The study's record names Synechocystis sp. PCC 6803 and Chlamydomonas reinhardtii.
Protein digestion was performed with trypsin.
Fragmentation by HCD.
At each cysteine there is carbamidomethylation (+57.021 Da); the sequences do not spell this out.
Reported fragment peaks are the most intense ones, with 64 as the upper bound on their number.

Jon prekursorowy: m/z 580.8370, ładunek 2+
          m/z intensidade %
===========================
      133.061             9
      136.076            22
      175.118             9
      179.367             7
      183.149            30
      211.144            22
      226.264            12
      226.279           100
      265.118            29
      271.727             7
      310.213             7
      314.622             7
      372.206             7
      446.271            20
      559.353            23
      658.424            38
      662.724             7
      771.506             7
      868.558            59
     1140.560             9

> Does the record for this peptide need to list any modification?
Nope.

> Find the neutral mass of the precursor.
1159.659 Da, i.e. (m/z − 1.00728) × 2.

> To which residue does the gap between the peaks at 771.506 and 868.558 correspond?
Observed difference: 97.052. Matching residue: proline (P). Residue mass: 97.053.

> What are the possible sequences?
YEPIVLGITR
Match probability: 99%
Close rivals: none

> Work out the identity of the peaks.
136.076 (imm Y), 175.118 (y1), 183.149 (internal-PI-CO), 211.144 (internal-PI), 265.118 (a2), 310.213 (internal-PIV), 446.271 (y4), 559.353 (y5), 658.424 (y6), 771.506 (y7), 868.558 (y8)